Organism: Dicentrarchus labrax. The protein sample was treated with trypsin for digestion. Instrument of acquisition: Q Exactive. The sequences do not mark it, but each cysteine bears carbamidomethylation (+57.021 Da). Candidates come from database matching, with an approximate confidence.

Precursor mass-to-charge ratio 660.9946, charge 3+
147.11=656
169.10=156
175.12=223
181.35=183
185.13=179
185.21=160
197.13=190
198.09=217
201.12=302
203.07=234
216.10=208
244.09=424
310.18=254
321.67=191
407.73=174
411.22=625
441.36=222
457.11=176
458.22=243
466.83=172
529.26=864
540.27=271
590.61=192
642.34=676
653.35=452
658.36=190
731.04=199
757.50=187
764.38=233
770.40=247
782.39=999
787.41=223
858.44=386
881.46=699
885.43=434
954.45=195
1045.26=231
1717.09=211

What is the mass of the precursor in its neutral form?
Take the m/z, subtract 1.00728, multiply what remains by 3, and you get 1979.962 Da.

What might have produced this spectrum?
KEEAALQDSQVELETYK
Probability correct: 99%

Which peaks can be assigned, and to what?
147.11 y1, 310.18 y2, 411.22 y3, 540.27 y4, 653.35 y5, 782.39 y6, 881.46 y7, 458.22 b4, 529.26 b5, 642.34 b6, 321.67 b6(2+), 770.40 b7, 885.43 b8, 764.38 y6-18, 954.45 b9-18, 185.13 int AL, 198.09 int SQ-18, 203.07 int DS, 216.10 int SQ, 244.09 int QD

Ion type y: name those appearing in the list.
y1, y2, y3, y4, y5, y6 and y7.

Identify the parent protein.
RUN and FYVE domain-containing protein 1 (rufy1, A0A8C4HHS4), residues 385 to 401.

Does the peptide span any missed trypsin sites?
1 missed: after K1.

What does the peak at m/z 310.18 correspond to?
You are looking at y2 at m/z 310.18, which corresponds to the last 2 residues (YK), charge 1+.